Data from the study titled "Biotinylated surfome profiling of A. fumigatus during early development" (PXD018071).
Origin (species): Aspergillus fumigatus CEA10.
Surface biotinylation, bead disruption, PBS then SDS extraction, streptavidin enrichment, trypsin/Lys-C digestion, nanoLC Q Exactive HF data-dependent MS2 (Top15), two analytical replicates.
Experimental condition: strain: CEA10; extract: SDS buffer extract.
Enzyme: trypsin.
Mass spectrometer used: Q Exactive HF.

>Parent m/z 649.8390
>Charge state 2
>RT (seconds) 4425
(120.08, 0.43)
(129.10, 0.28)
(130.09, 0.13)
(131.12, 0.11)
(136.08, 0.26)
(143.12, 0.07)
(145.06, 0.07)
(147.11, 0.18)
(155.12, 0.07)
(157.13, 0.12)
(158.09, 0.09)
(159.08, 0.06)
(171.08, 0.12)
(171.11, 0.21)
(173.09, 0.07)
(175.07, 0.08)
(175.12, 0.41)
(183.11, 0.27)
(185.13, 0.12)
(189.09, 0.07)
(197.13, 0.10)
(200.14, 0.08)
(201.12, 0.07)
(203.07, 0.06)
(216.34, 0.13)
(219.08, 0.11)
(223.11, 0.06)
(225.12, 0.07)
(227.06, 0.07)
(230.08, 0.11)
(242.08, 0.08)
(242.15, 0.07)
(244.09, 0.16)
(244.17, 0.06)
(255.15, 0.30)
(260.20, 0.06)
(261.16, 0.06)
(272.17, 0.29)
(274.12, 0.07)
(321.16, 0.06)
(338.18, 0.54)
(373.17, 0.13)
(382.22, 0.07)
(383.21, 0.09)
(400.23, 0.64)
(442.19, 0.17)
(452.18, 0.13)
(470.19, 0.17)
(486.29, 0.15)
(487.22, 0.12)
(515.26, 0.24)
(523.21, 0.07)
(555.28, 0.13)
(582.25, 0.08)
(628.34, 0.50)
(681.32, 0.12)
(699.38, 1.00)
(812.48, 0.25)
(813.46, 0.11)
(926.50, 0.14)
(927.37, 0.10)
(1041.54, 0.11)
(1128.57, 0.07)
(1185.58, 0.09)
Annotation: y1+ +R 175.12 | y2+ +P 272.17 | y3+ +Q 400.23 | y4+ +D 515.26 | y5+ +L 628.34 | y6+ +A 699.38 | y8+ +NL 926.50 | y9+ +D 1041.54 | y10+ +S 1128.57 | y11+ +G 1185.58 | b2+ +LG 171.11 | b4+ +SD 373.17 | b5+ +N 487.22 | y1-NH3+ 158.09 | y2-NH3+ 255.15 | y3-H2O+ 382.22 | y3-NH3+ 383.21 | b5-NH3+ 470.19 | a2+ 143.12 | internal-GS 145.06 | internal-LA-CO 157.13 | internal-SD-CO 175.07 | internal-LA 185.13 | internal-SD 203.07 | internal-DN 230.08 | internal-DQ 244.09
Proposed peptide: LGSDNLALDQPR (prob. 0.99)
Modifications: none; Theoretical neutral mass: 1297.6626 Da; Error: +0.6 ppm; Bonds covered: 11 of 11; Organism: Aspergillus fumigatus